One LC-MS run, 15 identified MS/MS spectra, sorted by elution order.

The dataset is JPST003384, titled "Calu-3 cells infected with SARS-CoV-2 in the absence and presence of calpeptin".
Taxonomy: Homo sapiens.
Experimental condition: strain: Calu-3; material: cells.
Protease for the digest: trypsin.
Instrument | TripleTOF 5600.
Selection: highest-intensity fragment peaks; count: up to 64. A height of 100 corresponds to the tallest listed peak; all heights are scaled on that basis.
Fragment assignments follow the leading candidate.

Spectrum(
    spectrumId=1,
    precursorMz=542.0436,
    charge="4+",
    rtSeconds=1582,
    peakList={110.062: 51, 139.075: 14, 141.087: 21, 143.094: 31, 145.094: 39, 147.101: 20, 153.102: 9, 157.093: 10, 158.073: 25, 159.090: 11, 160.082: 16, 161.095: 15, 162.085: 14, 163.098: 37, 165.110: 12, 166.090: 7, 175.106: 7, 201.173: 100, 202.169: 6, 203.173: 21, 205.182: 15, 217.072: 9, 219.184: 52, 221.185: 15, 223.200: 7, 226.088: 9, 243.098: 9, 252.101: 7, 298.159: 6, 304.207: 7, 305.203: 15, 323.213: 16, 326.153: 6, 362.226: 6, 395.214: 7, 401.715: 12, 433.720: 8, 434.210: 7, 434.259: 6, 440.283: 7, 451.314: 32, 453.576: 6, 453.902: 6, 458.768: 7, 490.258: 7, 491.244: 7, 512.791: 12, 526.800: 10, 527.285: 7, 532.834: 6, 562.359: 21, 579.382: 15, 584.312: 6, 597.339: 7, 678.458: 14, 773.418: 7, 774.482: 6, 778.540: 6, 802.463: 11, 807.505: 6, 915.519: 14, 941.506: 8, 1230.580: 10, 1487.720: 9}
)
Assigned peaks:
451.314,y1
579.382,y2
678.458,y3
433.720,b4(2+)
490.258,b5(2+)
1487.720,b9
562.359,y2-NH3
915.519,b5-CH4SO
Rank 1: [iTRAQ8plex]-RM[Oxidation]EELHNQEVQK[iTRAQ8plex] (90%)
Backbone bonds with an ion: 5 of 11 | Protein match: Non-POU domain-containing octamer-binding protein (NONO, Q15233) | Position in protein: 325-336 | Stretches of unproven order: R1-E4, H6-E9

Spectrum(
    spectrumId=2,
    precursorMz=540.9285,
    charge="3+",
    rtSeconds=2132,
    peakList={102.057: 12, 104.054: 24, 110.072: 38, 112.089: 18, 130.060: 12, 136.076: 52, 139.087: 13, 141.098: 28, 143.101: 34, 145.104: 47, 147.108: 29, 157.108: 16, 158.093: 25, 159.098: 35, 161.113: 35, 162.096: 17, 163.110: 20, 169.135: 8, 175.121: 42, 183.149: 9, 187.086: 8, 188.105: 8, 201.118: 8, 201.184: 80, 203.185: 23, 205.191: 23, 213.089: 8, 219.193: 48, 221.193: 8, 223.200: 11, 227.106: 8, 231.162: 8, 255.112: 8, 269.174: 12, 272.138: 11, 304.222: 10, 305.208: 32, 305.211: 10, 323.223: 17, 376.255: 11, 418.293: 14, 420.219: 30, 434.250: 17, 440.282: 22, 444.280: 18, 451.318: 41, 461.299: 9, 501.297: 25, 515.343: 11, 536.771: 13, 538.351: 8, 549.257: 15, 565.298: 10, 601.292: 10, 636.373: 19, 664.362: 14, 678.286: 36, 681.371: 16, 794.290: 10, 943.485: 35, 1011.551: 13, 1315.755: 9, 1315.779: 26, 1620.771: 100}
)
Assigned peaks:
175.121,y1
678.286,y5
231.162,b1(2+)
943.485,b5
536.771,b6(2+)
601.292,b7(2+)
157.108,y1-H2O
158.093,y1-NH3
272.138,y2-NH3
664.362,b3-NH3
1620.771,prec
104.054,immonium M
136.076,immonium Y
305.211,tag ion
Rank 1: [iTRAQ8plex]-RGYFDEEMNR (99%)
Backbone bonds with an ion: 5 of 9 | Stretches of unproven order: G2-D5, M8-N9

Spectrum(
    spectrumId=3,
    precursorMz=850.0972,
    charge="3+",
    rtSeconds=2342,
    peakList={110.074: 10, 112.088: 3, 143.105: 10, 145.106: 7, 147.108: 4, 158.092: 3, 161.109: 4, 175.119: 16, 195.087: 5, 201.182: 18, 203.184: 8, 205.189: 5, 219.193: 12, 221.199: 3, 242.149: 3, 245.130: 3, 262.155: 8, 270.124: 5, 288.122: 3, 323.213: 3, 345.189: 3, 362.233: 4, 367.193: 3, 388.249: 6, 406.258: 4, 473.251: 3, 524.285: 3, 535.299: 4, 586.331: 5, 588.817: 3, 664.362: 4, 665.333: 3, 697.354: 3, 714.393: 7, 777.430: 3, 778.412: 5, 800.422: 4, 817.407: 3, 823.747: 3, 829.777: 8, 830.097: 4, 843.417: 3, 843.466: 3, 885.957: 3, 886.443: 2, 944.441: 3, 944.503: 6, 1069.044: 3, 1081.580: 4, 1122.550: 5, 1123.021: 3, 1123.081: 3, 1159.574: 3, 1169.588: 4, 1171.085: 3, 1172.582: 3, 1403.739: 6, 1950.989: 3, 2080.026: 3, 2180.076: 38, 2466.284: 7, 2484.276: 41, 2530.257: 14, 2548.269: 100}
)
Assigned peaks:
175.119,y1
262.155,y2
886.443,y15(2+)
406.258,b1
535.299,b2
777.430,b4
524.285,b6(2+)
588.817,b7(2+)
1403.739,b10
885.957,b13(2+)
158.092,y1-NH3
345.189,y3-CH4SO
586.331,y5-CH4SO
714.393,y6-CH4SO
1159.574,b7-NH3
2548.269,prec
110.074,immonium H
112.088,immonium R-NH3
Rank 1: [iTRAQ8plex]-TEELNREVAGHTEQLQM[Oxidation]SR (90%)
Backbone bonds with an ion: 9 of 18 | Protein match: Keratin, type I cytoskeletal 19 (KRT19, P08727) | Position in protein: 275-293 | Stretches of unproven order: E3-L4, N5-R6, V8-G10, H11-E13, Q14-M17

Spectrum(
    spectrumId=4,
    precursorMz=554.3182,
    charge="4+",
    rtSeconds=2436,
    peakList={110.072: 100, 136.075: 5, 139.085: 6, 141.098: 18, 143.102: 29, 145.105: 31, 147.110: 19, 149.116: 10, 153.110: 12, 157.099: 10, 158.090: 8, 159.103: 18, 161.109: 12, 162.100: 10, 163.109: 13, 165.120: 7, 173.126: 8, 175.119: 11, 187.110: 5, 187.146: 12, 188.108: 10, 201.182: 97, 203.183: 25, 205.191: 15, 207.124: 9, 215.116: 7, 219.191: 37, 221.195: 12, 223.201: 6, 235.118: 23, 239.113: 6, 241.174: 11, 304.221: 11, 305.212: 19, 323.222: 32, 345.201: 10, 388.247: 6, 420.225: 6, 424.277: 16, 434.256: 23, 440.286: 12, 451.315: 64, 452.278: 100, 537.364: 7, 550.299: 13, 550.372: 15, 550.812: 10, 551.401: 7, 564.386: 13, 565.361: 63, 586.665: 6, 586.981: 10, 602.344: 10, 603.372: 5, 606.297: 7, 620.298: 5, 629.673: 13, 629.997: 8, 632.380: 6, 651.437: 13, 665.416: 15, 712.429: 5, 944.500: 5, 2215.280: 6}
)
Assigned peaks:
451.315,y1
452.278,b1
565.361,b2
537.364,a2
110.072,immonium H
305.212,tag ion
Rank 1: [iTRAQ8plex]-FIPHENGVHTIDVK[iTRAQ8plex] (90%)
Backbone bonds with an ion: 3 of 13 | Protein match: Filamin-B (FLNB, O75369) | Position in protein: 2347-2360 | Stretches of unproven order: P3-V13

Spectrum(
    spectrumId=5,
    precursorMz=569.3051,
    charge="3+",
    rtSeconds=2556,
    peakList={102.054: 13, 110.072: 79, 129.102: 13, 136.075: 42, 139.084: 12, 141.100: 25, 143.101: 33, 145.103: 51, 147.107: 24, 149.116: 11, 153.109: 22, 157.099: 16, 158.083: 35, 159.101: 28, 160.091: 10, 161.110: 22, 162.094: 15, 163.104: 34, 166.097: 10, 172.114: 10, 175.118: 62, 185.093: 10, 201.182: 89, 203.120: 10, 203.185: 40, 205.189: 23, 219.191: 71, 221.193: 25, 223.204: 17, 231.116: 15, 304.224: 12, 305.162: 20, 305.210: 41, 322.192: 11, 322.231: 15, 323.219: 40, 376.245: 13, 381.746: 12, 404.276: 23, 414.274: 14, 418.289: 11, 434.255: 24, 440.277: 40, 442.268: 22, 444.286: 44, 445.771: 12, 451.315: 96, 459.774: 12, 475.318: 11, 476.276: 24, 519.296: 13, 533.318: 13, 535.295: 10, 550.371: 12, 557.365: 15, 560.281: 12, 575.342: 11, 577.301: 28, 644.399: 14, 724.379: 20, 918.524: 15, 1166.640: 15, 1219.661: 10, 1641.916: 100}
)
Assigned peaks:
175.118,y1
322.192,y2
918.524,b5
459.774,b5(2+)
1166.640,b7
305.162,y2-NH3
724.379,y6-CH4SO
557.365,b2-NH3
644.399,b3-NH3
1219.661,b8-H2O
102.054,immonium E
305.210,tag ion
Rank 1: [iTRAQ8plex]-RISEQFTAM[Oxidation]FR (90%)
Backbone bonds with an ion: 4 of 10 | Stretches of unproven order: R1-Q5, F6-T7, A8-M9

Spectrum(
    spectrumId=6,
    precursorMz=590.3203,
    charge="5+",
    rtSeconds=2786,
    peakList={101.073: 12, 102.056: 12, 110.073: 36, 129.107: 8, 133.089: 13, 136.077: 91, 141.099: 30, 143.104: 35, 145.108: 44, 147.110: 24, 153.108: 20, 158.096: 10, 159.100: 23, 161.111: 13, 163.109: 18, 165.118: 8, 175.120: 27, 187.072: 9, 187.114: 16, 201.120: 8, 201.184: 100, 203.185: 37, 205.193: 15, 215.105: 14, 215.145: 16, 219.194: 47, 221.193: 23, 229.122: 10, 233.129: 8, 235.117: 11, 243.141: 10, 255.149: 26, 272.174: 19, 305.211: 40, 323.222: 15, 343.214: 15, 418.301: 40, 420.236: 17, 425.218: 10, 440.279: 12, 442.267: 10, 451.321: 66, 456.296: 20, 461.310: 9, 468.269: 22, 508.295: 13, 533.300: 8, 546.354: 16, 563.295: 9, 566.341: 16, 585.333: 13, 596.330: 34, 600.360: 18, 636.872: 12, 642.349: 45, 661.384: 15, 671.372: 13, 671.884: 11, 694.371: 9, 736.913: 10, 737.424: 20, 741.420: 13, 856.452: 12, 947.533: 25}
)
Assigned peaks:
175.120,y1
272.174,y2
343.214,y3
456.296,y4
585.333,y5
642.349,y6
741.420,y7
856.452,y8
636.872,b6(2+)
736.913,b8(2+)
255.149,y2-NH3
671.372,b7-H2O(2+)
102.056,immonium E
110.073,immonium H
136.077,immonium Y
305.211,tag ion
Rank 1: [iTRAQ8plex]-K[iTRAQ8plex]HPDADSLYVEEVDVGEIAPR (98%)
Backbone bonds with an ion: 10 of 20 | Protein match: Aminoacyl tRNA synthase complex-interacting multifunctional protein 1 (AIMP1, Q12904) | Position in protein: 167-187 | Stretches of unproven order: K1-D6, S7-L8, Y9-V13

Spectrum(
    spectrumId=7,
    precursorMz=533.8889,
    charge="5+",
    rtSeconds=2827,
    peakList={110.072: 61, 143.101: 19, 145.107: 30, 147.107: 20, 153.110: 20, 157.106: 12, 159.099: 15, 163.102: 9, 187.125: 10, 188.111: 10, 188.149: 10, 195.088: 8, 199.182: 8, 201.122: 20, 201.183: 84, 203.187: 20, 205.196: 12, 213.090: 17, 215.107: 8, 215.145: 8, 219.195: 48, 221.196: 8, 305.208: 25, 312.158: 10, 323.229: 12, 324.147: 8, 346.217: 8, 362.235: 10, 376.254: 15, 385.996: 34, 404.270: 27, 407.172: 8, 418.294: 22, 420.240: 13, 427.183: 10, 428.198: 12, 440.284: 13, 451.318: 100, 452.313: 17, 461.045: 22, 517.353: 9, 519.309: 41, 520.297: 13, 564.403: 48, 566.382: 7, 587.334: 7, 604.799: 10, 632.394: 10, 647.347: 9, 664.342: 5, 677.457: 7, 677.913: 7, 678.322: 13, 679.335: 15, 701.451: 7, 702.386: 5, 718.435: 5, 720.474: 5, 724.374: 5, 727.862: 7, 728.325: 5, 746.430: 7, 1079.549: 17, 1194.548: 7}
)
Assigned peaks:
451.318,y1
564.403,y2
701.451,y3
647.347,y8(2+)
519.309,b2
632.394,b3
746.430,b4
718.435,a4
427.183,int PDVD
110.072,immonium H
Rank 1: [iTRAQ8plex]-VDINTPDVDVHGPDWHLK[iTRAQ8plex] (90%)
Backbone bonds with an ion: 7 of 17 | Protein match: Neuroblast differentiation-associated protein AHNAK (AHNAK, Q09666) | Position in protein: 4762-4779 | Stretches of unproven order: V1-D2, T5-V10, H11-W15

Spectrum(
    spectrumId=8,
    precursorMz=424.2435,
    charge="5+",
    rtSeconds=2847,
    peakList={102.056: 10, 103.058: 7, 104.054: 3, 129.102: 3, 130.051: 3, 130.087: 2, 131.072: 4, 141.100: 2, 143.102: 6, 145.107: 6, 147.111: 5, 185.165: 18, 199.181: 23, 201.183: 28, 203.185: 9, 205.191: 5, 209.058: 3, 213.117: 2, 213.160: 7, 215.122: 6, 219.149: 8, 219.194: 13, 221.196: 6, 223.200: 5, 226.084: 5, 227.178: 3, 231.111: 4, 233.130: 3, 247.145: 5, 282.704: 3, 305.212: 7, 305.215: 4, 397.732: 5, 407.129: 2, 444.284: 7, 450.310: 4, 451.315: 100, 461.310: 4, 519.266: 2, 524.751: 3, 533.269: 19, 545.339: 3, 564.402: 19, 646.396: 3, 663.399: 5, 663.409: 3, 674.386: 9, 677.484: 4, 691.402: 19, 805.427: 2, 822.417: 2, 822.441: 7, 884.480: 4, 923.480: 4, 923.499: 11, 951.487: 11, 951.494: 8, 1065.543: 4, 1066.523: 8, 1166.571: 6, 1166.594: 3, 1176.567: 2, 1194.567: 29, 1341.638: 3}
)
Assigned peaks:
451.315,y1
564.402,y2
282.704,y2(2+)
677.484,y3
461.310,b1
691.402,b3
822.441,b4
951.487,b5
533.269,b6(2+)
1194.567,b7
1341.638,b8
545.339,b2-NH3
805.427,b4-NH3
524.751,b6-NH3(2+)
1176.567,b7-H2O
663.409,a3
1166.571,a7
185.165,int VL-CO
213.160,int VL
219.149,int FV-CO
247.145,int FV
102.056,immonium E
104.054,immonium M
305.212,tag ion
Rank 1: [iTRAQ8plex]-RTEMENEFVLIK[iTRAQ8plex] (99%)
Backbone bonds with an ion: 10 of 11 | Protein match: Keratin, type II cytoskeletal 8 (KRT8, P05787) | Position in protein: 186-197 | Stretches of unproven order: T2-E3

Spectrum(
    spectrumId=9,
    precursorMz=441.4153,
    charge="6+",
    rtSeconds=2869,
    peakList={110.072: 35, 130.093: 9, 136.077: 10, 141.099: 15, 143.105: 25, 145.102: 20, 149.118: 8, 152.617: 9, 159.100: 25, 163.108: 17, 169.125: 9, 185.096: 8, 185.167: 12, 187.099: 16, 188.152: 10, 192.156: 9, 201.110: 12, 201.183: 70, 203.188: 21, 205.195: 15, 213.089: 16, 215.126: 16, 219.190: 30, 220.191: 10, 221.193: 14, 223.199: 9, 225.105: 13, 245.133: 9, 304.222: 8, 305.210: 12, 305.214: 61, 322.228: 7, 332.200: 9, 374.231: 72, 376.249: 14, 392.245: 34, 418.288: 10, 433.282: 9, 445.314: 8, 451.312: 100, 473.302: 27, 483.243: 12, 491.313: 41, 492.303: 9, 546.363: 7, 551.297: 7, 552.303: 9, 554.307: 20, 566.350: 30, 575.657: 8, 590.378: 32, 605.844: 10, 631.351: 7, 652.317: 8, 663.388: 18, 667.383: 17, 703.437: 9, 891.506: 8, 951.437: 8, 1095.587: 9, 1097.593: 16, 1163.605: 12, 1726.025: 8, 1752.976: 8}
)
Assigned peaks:
451.312,y1
566.350,y2
663.388,y3
332.200,y3(2+)
891.506,y5
392.245,b1
491.313,b2
590.378,b3
1752.976,b14
473.302,b2-H2O
605.844,b9-H2O(2+)
110.072,immonium H
305.214,tag ion
Rank 1: [iTRAQ8plex]-SVVLMSHLGRPDGVPMPDK[iTRAQ8plex] (90%)
Backbone bonds with an ion: 7 of 18 | Protein match: Phosphoglycerate kinase 1 (PGK1, P00558) | Position in protein: 57-75 | Stretches of unproven order: L4-V14, P15-M16

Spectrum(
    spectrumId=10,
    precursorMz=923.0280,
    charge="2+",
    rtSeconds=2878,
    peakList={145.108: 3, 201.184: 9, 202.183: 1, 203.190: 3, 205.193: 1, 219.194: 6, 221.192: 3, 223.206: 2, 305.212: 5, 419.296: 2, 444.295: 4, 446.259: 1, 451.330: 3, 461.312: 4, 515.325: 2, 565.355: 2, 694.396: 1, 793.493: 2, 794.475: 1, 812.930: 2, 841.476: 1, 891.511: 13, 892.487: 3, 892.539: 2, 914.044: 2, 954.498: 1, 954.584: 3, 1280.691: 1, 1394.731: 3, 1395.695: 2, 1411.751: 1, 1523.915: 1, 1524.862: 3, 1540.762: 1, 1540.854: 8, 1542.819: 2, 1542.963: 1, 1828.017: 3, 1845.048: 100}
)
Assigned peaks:
565.355,y2
694.396,y3
841.476,y4
461.312,b1
891.511,b5
446.259,b5(2+)
1280.691,b8
1394.731,b9
515.325,b2-NH3
1845.048,prec
305.212,tag ion
Rank 1: [iTRAQ8plex]-RAPFDLFENK[iTRAQ8plex] (90%)
Backbone bonds with an ion: 6 of 9 | Stretches of unproven order: A2-D5

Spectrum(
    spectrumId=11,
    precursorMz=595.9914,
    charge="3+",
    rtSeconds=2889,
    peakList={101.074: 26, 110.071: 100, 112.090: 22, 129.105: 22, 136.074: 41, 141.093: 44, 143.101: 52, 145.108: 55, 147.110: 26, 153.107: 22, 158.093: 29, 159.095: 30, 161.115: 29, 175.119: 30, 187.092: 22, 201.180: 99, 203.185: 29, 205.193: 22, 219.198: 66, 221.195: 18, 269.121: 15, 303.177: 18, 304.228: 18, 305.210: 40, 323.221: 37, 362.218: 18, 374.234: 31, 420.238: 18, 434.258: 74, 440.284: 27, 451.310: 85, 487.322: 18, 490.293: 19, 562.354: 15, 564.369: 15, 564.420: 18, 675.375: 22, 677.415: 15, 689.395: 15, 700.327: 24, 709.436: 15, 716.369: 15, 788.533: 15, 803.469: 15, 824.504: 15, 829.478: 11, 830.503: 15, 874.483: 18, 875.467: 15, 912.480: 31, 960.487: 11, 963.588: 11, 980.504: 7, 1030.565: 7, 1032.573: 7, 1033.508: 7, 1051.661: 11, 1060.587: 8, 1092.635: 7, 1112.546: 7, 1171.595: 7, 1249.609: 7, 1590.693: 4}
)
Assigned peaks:
175.119,y1
303.177,y2
700.327,y5
912.480,y7
434.258,b1
803.469,b4
874.483,b5
158.093,y1-NH3
110.071,immonium H
Rank 1: [iTRAQ8plex]-ELQQAVLHMEQR (95%)
Backbone bonds with an ion: 6 of 11 | Protein match: Nucleobindin-1 (NUCB1, Q02818) | Position in protein: 388-399 | Stretches of unproven order: L2-Q4, V6-L7, H8-E10

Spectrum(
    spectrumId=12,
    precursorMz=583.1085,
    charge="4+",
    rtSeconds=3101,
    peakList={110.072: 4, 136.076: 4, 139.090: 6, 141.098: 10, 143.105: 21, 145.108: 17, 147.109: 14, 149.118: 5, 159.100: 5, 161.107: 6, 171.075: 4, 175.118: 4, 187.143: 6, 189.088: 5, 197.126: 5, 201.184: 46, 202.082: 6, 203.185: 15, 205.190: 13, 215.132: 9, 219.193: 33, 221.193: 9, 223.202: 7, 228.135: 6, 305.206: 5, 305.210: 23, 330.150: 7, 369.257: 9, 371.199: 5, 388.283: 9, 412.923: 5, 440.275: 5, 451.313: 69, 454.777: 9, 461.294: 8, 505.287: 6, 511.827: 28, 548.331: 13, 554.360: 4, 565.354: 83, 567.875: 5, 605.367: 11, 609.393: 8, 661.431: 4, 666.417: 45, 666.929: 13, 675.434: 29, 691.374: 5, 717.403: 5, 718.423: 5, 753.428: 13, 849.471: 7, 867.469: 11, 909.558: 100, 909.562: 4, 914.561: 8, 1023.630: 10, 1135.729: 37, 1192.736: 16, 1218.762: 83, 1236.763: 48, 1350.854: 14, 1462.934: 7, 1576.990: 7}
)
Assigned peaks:
451.313,y1
565.354,y2
666.417,y3
753.428,y4
867.469,y5
369.257,b1(2+)
909.562,b3
511.827,b4(2+)
1135.729,b5
1236.763,b6
675.434,b7(2+)
1462.934,b8
1576.990,b9
548.331,y2-NH3
849.471,y5-H2O
1218.762,b6-H2O
666.929,b7-NH3(2+)
202.082,int NS
228.135,int LN
305.210,tag ion
Rank 1: [iTRAQ8plex]-K[iTRAQ8plex]GDILTLLNSTNK[iTRAQ8plex] (99%)
Backbone bonds with an ion: 11 of 12 | Protein match: Spectrin alpha chain, non-erythrocytic 1 (SPTAN1, Q13813) | Position in protein: 990-1002 | Stretches of unproven order: G2-D3

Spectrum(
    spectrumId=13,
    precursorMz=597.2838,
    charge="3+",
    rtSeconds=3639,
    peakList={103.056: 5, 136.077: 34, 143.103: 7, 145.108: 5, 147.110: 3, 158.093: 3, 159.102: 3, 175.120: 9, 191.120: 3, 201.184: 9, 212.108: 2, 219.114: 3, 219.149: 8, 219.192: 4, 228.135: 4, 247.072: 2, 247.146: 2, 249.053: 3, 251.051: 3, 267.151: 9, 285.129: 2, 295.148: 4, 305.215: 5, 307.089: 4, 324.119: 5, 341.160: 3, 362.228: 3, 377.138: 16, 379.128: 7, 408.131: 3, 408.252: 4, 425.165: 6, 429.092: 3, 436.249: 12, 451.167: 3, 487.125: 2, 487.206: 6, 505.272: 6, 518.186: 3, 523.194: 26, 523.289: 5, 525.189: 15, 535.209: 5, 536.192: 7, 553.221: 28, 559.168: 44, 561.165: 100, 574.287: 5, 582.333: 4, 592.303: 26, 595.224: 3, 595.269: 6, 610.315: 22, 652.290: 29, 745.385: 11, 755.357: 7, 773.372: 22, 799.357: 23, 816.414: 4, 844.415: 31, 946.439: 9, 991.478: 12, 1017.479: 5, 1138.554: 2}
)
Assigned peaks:
175.120,y1
324.119,y2
425.165,y3
553.221,y4
652.290,y5
799.357,y6
946.439,y7
1017.479,y8
436.249,b1
523.289,b2
610.315,b3
773.372,b4
844.415,b5
991.478,b6
1138.554,b7
158.093,y1-NH3
307.089,y2-NH3
408.131,y3-NH3
535.209,y4-H2O
536.192,y4-NH3
505.272,b2-H2O
592.303,b3-H2O
755.357,b4-H2O
408.252,a1
582.333,a3
745.385,a4
191.120,int AF-CO
219.114,int AF
219.149,int FV-CO
228.135,int VQ
247.146,int FV
251.051,int TC[Methylthio]
136.077,immonium Y
305.215,tag ion
Rank 1: [iTRAQ8plex]-MSSYAFFVQTC[Methylthio]R (99%)
Backbone bonds with an ion: 11 of 11 | Stretches of unproven order: none

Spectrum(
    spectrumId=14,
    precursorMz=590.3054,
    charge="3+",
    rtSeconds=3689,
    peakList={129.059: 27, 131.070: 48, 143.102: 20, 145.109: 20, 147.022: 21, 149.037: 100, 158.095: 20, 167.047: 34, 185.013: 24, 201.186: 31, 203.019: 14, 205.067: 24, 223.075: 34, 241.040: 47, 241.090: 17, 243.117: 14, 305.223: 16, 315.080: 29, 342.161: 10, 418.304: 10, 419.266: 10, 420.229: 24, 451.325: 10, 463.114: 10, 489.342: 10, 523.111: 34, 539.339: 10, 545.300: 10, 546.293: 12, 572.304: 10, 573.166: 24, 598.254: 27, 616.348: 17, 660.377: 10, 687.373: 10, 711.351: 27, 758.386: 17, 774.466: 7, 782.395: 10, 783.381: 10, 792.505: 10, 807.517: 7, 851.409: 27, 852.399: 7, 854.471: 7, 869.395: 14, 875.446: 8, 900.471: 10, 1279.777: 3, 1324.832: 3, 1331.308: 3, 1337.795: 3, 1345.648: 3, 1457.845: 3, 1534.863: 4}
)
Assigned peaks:
545.300,y5
616.348,y6
687.373,y7
598.254,b3
711.351,b4
782.395,b5
158.095,y1-NH3
851.409,b6-H2O
Rank 1: [iTRAQ8plex]-C[Methylthio]SGIASAAAAAVEAAR (90%)
Backbone bonds with an ion: 6 of 15 | Protein match: Nicotinate-nucleotide pyrophosphorylase [carboxylating] (QPRT, Q15274) | Position in protein: 111-126 | Stretches of unproven order: C1-G3, S6-A9, V12-R16

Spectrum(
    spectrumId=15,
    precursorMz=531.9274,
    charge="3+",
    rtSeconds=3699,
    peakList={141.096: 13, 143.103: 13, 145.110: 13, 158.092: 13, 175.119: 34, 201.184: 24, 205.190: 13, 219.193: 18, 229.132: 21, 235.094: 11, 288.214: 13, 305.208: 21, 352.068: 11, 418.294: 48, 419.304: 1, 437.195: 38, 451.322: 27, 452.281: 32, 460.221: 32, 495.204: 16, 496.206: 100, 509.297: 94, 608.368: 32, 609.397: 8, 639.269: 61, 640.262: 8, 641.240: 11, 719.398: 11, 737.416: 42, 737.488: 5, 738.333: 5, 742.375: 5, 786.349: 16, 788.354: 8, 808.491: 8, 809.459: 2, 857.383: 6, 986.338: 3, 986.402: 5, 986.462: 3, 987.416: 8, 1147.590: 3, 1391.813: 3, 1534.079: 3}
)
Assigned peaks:
175.119,y1
437.195,y3
639.269,y5
986.402,y8
452.281,b1
509.297,b2
608.368,b3
737.416,b4
158.092,y1-NH3
719.398,b4-H2O
Rank 1: [iTRAQ8plex]-FGVEAFSDC[Methylthio]LR (99%)
Backbone bonds with an ion: 7 of 10 | Protein match: D-beta-hydroxybutyrate dehydrogenase, mitochondrial (BDH1, Q02338) | Position in protein: 213-223 | Stretches of unproven order: A5-F6, S7-D8, C9-L10